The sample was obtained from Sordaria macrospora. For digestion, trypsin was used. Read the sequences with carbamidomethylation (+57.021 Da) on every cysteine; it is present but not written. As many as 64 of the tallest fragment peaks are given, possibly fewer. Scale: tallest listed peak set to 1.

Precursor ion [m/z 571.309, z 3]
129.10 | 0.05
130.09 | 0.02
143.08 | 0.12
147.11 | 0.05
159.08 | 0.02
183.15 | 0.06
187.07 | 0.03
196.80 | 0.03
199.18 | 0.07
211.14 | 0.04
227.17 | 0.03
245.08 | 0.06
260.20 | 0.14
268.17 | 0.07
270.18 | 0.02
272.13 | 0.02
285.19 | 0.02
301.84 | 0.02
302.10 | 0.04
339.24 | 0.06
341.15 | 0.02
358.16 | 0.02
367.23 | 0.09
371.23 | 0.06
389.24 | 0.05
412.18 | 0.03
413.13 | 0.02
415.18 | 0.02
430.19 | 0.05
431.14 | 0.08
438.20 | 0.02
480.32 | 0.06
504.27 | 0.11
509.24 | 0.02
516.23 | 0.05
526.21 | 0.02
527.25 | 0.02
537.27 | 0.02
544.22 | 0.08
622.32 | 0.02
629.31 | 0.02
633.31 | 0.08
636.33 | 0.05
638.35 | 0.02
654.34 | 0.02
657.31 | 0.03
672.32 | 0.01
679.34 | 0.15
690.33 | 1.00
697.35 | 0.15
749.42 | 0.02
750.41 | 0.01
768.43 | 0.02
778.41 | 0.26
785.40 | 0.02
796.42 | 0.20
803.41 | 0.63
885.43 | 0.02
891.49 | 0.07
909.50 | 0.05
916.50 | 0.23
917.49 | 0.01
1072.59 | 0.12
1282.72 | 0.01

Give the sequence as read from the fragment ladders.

The uncharged mass of the precursor at m/z 571.309 (3+) is 1710.905 Da.

y series, read from the C-terminus, starting from water plus a proton (19.018):
y1 147.11: +128.09 = K
y2 260.20: +113.09 = L/I
y3 389.24: +129.04 = E
y4 504.27: +115.03 = D
y5 633.31: +129.04 = E
y6 690.33: +57.02 = G
y7 803.41: +113.08 = L/I
y8 916.50: +113.09 = L/I
y(n) 1072.59: +156.09 = a gap (could be R, or G + V, in either order)
y(n) 1282.72: +210.13 = a gap (could be L/I + P, in either order)
Spacing between the final y ion and MH+: 429.19 = residues not identified by this step

From the N-terminus, the b series, with one proton (1.007) as its origin:
b2 143.08: +142.07 = perhaps A + A
b3 272.13: +129.05 = E
b5 430.19: +158.06 = a gap (could be A + S, or G + T, in either order)
b6 527.25: +97.06 = P
b8 697.35: +170.10 = a gap (could be A + V, or G + L/I, in either order)
b9 796.42: +99.07 = V
b10 909.50: +113.08 = L/I

b 527.25 plus y 1072.59 differs from the neutral mass plus two protons by 113.08 = L/I
b 697.35 plus y 1072.59 differs from the neutral mass plus two protons by 57.02 = G

These singly charged ions give only part of the sequence: (142.07 Da)E(158.06 Da)PLGVLLGEDELK. L is written for L/I.

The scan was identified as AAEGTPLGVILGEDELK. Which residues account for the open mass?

- AA: calculated 142.074, observed 142.07
- GT: calculated 158.069, observed 158.06
Peptide mass: 1710.904 Da (calculated).

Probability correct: 0.99
Assigned peaks: y_6 at 690.33, y_7 at 803.41, b_9-18 at 778.41, y_8 at 916.50, b_9 at 796.42, b_8-18 at 679.34, b_8 at 697.35, y_2 at 260.20, y_10 at 1072.59, b_2 at 143.08, y_4 at 504.27, internal PLGV at 367.23, y_5 at 633.31, internal GEDE at 431.14, internal IL-28 at 199.18, internal PLG at 268.17, b_10-18 at 891.49, internal PLGVI at 480.32, internal PL-28 at 183.15, internal ED at 245.08, y_3-18 at 371.23, b_5 at 430.19, y_1 at 147.11, y_1-18 at 129.10, y_3 at 389.24, b_10 at 909.50, internal GED at 302.10, internal PL at 211.14, internal EG at 187.07, b_5-18 at 412.18, internal IL at 227.17, internal LGV at 270.18, b_3 at 272.13, b_6-18 at 509.24, b_6 at 527.25, internal LGED at 415.18, y_1-17 at 130.09, a_9 at 768.43, internal DEL at 358.16, y_7-18 at 785.40, b_7-18 at 622.32, internal GT at 159.08, y_12 at 1282.72, y_6-18 at 672.32